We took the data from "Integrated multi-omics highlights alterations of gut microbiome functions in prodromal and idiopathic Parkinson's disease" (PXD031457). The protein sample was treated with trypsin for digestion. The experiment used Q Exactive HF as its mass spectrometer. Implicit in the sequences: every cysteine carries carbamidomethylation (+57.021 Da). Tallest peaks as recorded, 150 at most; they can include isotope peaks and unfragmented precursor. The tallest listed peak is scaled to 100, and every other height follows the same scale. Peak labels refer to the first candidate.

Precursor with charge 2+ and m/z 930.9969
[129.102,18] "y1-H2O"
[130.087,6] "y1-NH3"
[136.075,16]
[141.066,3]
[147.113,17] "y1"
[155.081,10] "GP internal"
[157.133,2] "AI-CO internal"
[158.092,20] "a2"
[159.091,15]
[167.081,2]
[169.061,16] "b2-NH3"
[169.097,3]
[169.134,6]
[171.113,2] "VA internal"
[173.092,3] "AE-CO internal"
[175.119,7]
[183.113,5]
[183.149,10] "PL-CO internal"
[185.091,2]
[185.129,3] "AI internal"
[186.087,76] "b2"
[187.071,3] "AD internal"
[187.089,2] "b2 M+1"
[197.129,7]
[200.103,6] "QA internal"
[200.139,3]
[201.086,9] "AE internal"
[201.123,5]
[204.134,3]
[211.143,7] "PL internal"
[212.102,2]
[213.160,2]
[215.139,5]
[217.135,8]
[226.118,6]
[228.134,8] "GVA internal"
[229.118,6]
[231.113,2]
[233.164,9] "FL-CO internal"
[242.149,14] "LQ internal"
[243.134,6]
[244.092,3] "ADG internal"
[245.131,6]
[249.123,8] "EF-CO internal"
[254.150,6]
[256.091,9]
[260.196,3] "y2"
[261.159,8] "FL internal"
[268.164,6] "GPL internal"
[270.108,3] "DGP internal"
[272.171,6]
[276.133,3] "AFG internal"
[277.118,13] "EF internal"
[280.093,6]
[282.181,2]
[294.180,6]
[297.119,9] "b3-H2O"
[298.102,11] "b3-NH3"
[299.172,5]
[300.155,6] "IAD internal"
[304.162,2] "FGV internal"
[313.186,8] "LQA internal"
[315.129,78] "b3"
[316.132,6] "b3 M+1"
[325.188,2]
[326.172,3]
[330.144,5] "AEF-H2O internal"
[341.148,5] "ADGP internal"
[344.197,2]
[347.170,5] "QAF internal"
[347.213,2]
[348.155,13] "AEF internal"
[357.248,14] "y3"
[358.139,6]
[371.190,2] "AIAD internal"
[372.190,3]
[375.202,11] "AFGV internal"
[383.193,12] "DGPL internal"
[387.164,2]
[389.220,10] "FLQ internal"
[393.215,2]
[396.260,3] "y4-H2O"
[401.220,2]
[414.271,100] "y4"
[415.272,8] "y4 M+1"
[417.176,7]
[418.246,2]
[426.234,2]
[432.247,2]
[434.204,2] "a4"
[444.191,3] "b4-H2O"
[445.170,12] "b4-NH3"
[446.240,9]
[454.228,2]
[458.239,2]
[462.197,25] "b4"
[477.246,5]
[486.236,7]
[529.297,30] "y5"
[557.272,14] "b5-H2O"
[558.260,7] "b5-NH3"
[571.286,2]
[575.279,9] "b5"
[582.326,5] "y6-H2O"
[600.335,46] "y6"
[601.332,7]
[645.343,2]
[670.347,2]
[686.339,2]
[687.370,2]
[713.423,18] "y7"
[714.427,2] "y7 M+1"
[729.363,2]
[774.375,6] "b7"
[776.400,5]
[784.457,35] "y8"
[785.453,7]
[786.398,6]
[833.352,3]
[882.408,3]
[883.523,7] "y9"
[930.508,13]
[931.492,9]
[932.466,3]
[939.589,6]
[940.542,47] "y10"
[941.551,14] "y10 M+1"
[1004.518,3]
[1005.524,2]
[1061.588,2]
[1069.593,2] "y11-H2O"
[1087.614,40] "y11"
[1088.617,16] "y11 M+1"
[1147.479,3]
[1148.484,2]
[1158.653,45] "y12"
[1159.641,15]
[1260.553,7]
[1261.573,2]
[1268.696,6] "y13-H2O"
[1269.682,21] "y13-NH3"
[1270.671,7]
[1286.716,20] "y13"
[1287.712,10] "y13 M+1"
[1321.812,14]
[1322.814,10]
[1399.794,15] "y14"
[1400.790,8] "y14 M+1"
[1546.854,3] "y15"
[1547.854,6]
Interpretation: NAEFLQAFGVAIADGPLK
Chance of being right: 99%
Lower-ranked matches: none in contention
PTMs: none; Formula: C86H133N21O25; Calculated mass: 1859.9781 Da; Precursor mass error: +0.6 ppm; Share of listed intensity explained: 74%; Bond coverage: 16 of 17; Order not fixed by the main ion series: N1-A2